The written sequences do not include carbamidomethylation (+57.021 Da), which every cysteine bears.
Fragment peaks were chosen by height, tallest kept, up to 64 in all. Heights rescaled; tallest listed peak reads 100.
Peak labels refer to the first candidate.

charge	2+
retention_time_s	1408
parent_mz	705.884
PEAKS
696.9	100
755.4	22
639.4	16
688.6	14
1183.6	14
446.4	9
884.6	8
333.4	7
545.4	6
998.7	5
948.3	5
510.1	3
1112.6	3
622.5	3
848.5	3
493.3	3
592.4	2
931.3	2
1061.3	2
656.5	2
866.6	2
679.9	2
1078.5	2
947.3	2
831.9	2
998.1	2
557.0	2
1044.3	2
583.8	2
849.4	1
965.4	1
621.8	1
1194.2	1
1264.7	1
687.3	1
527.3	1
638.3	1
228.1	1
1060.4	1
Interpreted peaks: 333.4 -> y3 +GEK, 446.4 -> y4 +L, 545.4 -> y5 +V, 755.4 -> y7 +PI, 884.6 -> y8 +E, 998.7 -> y9 +N, 1112.6 -> y10 +N, 1183.6 -> y11 +A, 592.4 -> y11++, 656.5 -> b6, 510.1 -> b5-NH3, 639.4 -> b6-NH3, 848.5 -> b8-H2O, 696.9 -> precursor-H2O++
Putative IDs:
#1 QVANNEPIVLGEK [99%]
Molecular formula: C61H103N17O21 | Monoisotopic mass: 1409.7514 Da | Matched intensity: 78% | Cleavages seen: 8 of 12 | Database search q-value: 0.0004 | Neutral mass: 1409.753 Da | Order taken from the database: Q1-V2, P7-I8, G11-K13

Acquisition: Species in the dataset: Acetobacterium wieringae and Anaerotignum neopropionicum DSM 3847. The study asks how a synthetic co-culture of the carboxydotrophic acetogen Acetobacterium wieringae strain JM and the propionigenic Anaerotignum neopropionicum converts carbon monoxide into propionate. Co-cultures grown on CO with acetate were sampled for proteomics at the acetogenic phase (day 4) and at later propionigenic phases (days 11 and 15); gel lanes were cut into slices and measured separately. Sample conditions: strain: Acetobacterium wieringae strain JM + Anaerotignum neopropionicum DSM 3847; material: cell pellet; treatment: carbon monoxide with 20 mM acetate; medium: basal medium with 1 mM formate, 0.1 g/L yeast extract, 20 mM acetate, CO/N2/CO2 (50:30:20) headspace; time: day 15; extract: SDS lysate, in-gel trypsin digest; fraction: gel slice 1. The proteins had been digested by trypsin. Fragment spectra were generated by CID and measured on LTQ Orbitrap. The fragment scans are low resolution (about ±0.5 m/z).